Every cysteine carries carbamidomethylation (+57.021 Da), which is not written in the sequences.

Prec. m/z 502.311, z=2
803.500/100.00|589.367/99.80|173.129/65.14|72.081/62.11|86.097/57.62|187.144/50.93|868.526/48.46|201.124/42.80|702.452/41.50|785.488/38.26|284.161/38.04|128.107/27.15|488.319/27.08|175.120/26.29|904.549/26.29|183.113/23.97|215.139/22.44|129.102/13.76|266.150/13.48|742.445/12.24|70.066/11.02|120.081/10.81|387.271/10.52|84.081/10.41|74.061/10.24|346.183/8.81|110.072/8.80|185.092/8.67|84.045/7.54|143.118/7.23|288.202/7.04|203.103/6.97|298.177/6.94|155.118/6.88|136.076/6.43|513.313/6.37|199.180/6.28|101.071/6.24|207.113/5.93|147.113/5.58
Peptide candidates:
1. VTTLTTVLR | 99%
Molecular formula: C44H82N12O14 | Monoisotopic mass: 1002.6073 Da | Matched intensity: 77% | Bond coverage: 8 of 8 | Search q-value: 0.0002 | Organism: Verticillium dahliae | Peptide ends: one end was not made by the enzyme
Fragment matches: 803.500 -> y7; 589.367 -> y5; 173.129 -> a2; 72.081 -> immonium V; 86.097 -> immonium L/I; 187.144 -> int. TL-CO; 201.124 -> b2; 702.452 -> y6; 785.488 -> y7-H2O; 284.161 -> b3-H2O; 488.319 -> y4; 175.120 -> y1; 904.549 -> y8; 183.113 -> b2-H2O; 215.139 -> int. TL; 387.271 -> y3; 74.061 -> immonium T; 185.092 -> int. TT-H2O; 288.202 -> y2; 203.103 -> int. TT

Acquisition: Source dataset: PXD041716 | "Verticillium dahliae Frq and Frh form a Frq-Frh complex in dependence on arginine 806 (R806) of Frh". Biological source: Verticillium dahliae JR2. Conditions of this sample: strain: JR2; material: mycelium; medium: simulated xylem medium; time: 2 days; extract: GFP pull-down eluate. Peptides were produced with trypsin as the protease. Note that the instrument was Q Exactive HF. The software merged each recognised isotope cluster into one peak at charge 1.